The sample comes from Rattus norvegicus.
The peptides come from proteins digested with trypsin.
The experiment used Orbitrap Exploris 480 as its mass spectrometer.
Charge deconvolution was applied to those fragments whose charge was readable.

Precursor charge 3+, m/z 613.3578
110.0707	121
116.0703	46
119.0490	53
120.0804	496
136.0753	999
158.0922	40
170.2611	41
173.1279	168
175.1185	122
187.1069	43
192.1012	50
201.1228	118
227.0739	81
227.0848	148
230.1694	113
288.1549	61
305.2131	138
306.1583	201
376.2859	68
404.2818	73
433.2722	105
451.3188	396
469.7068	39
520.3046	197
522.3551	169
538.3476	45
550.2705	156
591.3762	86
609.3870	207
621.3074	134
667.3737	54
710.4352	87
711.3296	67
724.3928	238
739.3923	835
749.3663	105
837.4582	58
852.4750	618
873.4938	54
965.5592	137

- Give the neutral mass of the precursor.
  Take the m/z, subtract 1.00728, multiply what remains by 3, and you get 1837.052 Da.

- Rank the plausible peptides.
  [+304.2071]-VYGDIIYTSAK[+304.2071]
Confidence: very strong, 99%

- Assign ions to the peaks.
  * 451.32 = y1
* 522.36 = y2
* 609.39 = y3
* 710.44 = y4
* 873.49 = y5
* 404.28 = b1
* 739.39 = b4
* 852.48 = b5
* 965.56 = b6
* 591.38 = y3-H2O
* 376.29 = a1
* 136.08 = Y immonium
* 305.21 = tag ion

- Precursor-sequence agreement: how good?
  Calc. m/z 613.3567, error +1.8 ppm.

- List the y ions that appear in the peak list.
  y1, y2, y3, y4 and y5.

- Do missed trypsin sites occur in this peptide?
  None.

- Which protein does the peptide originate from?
  Succinate-semialdehyde dehydrogenase, mitochondrial (Aldh5a1, P51650), residues 162 to 172.